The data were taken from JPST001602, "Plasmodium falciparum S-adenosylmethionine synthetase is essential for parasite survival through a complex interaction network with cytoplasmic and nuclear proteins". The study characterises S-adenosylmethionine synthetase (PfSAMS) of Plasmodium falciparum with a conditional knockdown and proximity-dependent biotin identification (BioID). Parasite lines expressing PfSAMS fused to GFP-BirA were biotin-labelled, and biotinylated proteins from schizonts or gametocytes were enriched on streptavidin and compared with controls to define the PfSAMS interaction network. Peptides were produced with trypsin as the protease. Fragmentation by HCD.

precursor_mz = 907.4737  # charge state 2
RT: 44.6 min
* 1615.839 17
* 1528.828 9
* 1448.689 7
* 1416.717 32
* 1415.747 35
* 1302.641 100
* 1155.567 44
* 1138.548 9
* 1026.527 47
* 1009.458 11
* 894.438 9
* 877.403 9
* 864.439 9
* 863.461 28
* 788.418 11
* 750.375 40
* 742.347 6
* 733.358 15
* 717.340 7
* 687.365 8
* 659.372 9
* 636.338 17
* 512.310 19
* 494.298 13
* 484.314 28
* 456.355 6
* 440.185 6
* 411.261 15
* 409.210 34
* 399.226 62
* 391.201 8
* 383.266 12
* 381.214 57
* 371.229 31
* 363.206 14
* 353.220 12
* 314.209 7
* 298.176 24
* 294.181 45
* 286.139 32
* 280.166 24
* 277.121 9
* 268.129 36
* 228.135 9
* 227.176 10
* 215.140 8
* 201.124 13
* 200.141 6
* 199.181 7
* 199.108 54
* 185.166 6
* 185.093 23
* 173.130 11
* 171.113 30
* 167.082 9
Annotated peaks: 1302.641: y10; 399.226: b4; 381.214: b4-H2O; 199.108: b2; 1026.527: y8; 294.181: y2; 1155.567: y9; 750.375: y6; 268.129: b3-H2O; 1415.747: y11; 409.210: y3; 286.139: b3; 371.229: a4; 171.113: a2; 484.314: a5; 863.461: y7; 298.176: internal PSL; 280.166: internal PSL-H2O; 185.093: internal PS; 512.310: b5; 636.338: y5; 1615.839: y13; 411.261: internal PSLI; 733.358: y6-NH3; 494.298: b5-H2O; 201.124: internal SL; 173.130: internal SL-CO; 788.418: b7; 227.176: internal LI; 228.135: internal IN; 659.372: b6; 1138.548: y9-NH3; 277.121: internal FE; 1528.828: y12; 167.082: internal PS-H2O; 391.201: y3-H2O; 199.181: internal LI-CO; 314.209: internal SLI; 440.185: internal FEY; 200.141: internal IN-CO
Candidate: TPSLIFEYINNIDFK
Confidence: 99%
PTMs: none
Chemical formula: C86H128N18O25
Share of listed intensity explained: 86%
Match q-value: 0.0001
Neutral mass: 1812.933 Da
Residues whose order the peaks leave open: T1-P2, N11-I12, F14-K15